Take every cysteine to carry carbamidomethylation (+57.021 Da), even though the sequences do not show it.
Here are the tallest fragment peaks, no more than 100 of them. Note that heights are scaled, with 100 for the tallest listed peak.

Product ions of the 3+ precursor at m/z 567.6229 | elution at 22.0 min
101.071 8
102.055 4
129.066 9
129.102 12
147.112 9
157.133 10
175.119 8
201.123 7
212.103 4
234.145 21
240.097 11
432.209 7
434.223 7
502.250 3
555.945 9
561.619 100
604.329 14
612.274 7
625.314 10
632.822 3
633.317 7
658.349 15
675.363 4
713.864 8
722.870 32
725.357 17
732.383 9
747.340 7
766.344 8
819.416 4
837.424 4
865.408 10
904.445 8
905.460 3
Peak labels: 147.112 is y1 | 234.145 is y2 | 434.223 is y4 | 604.329 is y6 | 675.363 is y7 | 732.383 is y8 | 819.416 is y9 | 658.349 is y14++ | 722.870 is y15++ | 129.102 is y1-H2O | 713.864 is y15-H2O++ | 240.097 is b2-NH3 | 612.274 is b5-NH3 | 766.344 is b7-NH3 | 865.408 is b8-NH3 | 625.314 is b13-H2O++ | 725.357 is b15-H2O++ | 101.071 is a1 | 561.619 is precursor-H2O+++ | 129.066 is internal GA | 102.055 is imm. E
ID: QQESRPGVSGAGLAESK, probability 0.99
Theoretical neutral mass: 1699.8489 Da
Mass error: -1.2 ppm
Share of listed intensity explained: 80%
Bonds covered: 9 of 16
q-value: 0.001
Protein: Uncharacterized protein (BN1205_006250, B6KGM1)
Position in protein: 36-52
Taxon: Toxoplasma gondii
Precursor neutral mass: 1699.847 Da

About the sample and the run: Species sampled: Toxoplasma gondii RH. About 2 billion tachyzoites given 150 µM biotin for 24 h, lysed in RIPA, streptavidin magnetic bead enrichment, on-bead trypsin digestion, C18 desalting; nano-UPLC C18 30-min gradient, Q Exactive DDA top-20 HCD, positive mode. The sample: strain: RH Δku80 TATi; material: tachyzoites; treatment: biotin; dose: 150 µM; time: 24 h; medium: ED1 medium in human foreskin fibroblasts; extract: streptavidin pulldown. Digestion was done with trypsin. Data acquired on Q Exactive.